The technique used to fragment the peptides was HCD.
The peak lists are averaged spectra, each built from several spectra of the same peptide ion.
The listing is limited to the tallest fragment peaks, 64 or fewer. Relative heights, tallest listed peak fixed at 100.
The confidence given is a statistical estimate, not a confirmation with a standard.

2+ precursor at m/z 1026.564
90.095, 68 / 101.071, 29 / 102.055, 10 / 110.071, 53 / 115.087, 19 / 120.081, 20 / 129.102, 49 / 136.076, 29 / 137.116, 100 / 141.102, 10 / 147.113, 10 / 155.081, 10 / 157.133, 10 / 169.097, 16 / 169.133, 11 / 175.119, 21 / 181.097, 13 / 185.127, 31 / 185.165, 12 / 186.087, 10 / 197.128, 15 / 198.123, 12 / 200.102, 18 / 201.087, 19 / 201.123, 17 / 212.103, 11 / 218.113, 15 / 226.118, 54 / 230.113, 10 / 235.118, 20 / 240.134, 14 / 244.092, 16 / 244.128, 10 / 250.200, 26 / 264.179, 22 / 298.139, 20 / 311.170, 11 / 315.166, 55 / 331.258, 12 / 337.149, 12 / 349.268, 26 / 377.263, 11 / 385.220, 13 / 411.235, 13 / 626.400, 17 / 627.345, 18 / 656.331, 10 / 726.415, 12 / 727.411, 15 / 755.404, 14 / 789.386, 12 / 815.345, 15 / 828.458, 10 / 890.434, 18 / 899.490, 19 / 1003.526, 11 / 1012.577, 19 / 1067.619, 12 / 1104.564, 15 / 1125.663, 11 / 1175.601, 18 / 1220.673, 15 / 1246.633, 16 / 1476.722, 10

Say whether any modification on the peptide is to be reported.
Yes (a heavy SILAC label on K2 and a heavy SILAC label on R18).

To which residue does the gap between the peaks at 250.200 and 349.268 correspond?
Peak-to-peak difference 99.068; matches valine (V), residue mass 99.068.

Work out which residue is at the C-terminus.
Arginine (R)

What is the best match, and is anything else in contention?
LK[Label:13C(6)15N(2)]VLNTEAATLTSQFNQR[Label:13C(6)15N(4)] (0.99)

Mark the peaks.
185.127  y1+
101.071  Imm-Q
349.268  b3+
250.200  b2+
120.081  Imm-F
890.434  y7+
1175.601  y10+
1246.633  y11+
1104.564  y9+
331.258  b3-H2O+
789.386  y6+
1003.526  y8+
102.055  Imm-E
1476.722  y13+

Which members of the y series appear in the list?
y1, y6, y7, y8, y9, y10, y11 and y13.

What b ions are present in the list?
b2 and b3.

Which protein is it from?
Dipeptidyl carboxypeptidase (dcp, P24171), residues 158 to 175.